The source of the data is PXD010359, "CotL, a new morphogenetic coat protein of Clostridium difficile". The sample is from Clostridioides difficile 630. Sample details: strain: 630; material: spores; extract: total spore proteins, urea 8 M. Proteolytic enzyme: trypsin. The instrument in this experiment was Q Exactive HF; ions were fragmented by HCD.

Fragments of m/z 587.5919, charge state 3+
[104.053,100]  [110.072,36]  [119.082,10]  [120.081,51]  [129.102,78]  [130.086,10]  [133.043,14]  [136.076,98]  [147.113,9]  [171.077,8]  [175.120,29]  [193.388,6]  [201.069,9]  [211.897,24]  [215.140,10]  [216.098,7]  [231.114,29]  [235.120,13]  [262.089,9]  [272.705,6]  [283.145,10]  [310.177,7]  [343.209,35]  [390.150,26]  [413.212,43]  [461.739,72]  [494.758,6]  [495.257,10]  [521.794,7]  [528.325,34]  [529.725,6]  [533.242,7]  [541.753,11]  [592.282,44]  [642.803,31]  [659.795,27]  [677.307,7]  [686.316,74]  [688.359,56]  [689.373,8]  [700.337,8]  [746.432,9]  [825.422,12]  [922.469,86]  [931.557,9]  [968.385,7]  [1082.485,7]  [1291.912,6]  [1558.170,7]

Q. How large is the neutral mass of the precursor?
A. With 1.00728 as the proton mass, (m/z − 1.00728) × 3 = 1759.754 Da.

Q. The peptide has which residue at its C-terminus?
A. R, that is, arginine.

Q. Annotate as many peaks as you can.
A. 175.120 = y1; 343.209 = y3; 528.325 = y5; 688.359 = y6; 825.422 = y7; 413.212 = y7²⁺; 922.469 = y8; 461.739 = y8²⁺; 1082.485 = y9; 541.753 = y9²⁺; 592.282 = y10²⁺; 642.803 = y11²⁺; 686.316 = y12²⁺; 390.150 = b3; 533.242 = y9-NH3²⁺; 677.307 = y12-H2O²⁺; 231.114 = a2; 235.120 = PH internal; 262.089 = TC[Carbamidomethyl] internal; 104.053 = M immonium; 110.072 = H immonium; 120.081 = F immonium; 133.043 = C(cam) immonium

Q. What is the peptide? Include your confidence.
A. [Gln->pyro-Glu]-QFMSTTC[Carbamidomethyl]PHC[Carbamidomethyl]GKPAR, near certain, 99%

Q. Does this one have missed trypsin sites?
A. Zero missed sites.